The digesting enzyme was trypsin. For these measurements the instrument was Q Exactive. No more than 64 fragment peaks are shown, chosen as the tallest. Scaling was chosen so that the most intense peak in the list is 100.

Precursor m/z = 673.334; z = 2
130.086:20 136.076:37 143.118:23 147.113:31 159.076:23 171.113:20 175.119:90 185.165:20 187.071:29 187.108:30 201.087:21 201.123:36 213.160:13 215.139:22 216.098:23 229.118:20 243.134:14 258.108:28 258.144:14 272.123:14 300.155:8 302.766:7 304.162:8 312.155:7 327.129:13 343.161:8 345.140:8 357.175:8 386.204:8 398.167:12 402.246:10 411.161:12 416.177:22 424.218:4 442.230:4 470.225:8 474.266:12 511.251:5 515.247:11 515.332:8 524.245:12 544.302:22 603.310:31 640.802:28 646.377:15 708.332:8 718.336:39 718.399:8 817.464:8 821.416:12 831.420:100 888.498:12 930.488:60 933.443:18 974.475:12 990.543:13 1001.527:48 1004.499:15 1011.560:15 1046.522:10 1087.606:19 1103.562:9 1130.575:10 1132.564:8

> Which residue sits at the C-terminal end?
It is arginine (R).

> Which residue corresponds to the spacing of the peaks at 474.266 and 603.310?
Gap of 129.044 observed, consistent with residue mass 129.043 for glutamate (E).

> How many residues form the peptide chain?
13 residues long.

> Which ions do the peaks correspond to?
175.119 y1 +R, 304.162 y2 +E, 474.266 y4 +AV, 603.310 y5 +E, 718.336 y6 +D, 831.420 y7 +I, 930.488 y8 +V, 1001.527 y9 +A, 1130.575 y10 +Q(+0.98), 216.098 b3 +SGA, 345.140 b4 +Q(+0.98), 416.177 b5 +A, 515.247 b6 +V, 386.204 y3-NH3, 327.129 b4-H2O, 398.167 b5-H2O, 258.108 internal GAQ(+0.98), 272.123 internal AQ(+0.98)A, 300.155 internal Q(+0.98)AV

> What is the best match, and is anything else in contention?
1. SGAQ(+0.98)AVIDEAVER 0.99

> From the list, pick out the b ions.
b3, b4, b5 and b6.

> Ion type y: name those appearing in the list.
y1, y2, y4, y5, y6, y7, y8, y9 and y10.